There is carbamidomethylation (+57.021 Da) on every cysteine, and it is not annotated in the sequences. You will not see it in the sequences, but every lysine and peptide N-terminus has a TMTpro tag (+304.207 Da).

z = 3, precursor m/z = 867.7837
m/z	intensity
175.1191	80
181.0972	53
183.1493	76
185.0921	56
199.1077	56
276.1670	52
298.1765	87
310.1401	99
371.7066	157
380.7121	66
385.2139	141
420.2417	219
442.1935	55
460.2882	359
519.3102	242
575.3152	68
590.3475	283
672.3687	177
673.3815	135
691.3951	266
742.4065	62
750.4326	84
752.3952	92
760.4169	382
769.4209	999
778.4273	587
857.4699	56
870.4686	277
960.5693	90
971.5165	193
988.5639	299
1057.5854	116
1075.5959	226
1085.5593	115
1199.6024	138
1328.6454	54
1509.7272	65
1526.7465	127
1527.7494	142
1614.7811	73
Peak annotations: y1+ 175.1191, int(PT-H2O) 181.0972, int(SP) 185.0921, int(PT) 199.1077, y2+ 276.1670, int(SPI) 298.1765, int(PPD) 310.1401, y7++ 385.2139, b1+ 420.2417, int(PTEN) 442.1935, y4+ 460.2882, b2+ 519.3102, y5+ 575.3152, b3+ 590.3475, y6+ 672.3687, b4-H2O+ 673.3815, b4+ 691.3951, a5+ 750.4326, y7-NH3+ 752.3952, b5-H2O+ 760.4169, y7+ 769.4209, b5+ 778.4273, b6-H2O+ 857.4699, y8+ 870.4686, a7+ 960.5693, y9+ 971.5165, b7+ 988.5639, b8-H2O+ 1057.5854, b8+ 1075.5959, y10+ 1085.5593, y11+ 1199.6024, y12+ 1328.6454, y14-NH3+ 1509.7272, y14+ 1526.7465, y14+ 13C 1527.7494
Candidates, best first:
1. DVATSPISPTENNTTPPDALTR 99%
Molecular formula: C104[13C]7H182N28[15N]2O41; Monoisotopic mass: 2600.3254 Da; Matched intensity: 94%; Bonds covered: 18 of 21; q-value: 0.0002; Source protein: Serine/threonine-protein kinase PAK 1 (Pak1, O88643); Species: Mus musculus

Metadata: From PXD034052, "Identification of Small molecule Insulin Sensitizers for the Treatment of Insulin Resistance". The sample was prepared from Mus musculus. Sample details: multiplex: pooled TMTpro-16plex channels of mixed experimental conditions. Proteolysis: trypsin. The peptide ions were fragmented by HCD; the mass spectrometer was Orbitrap Eclipse.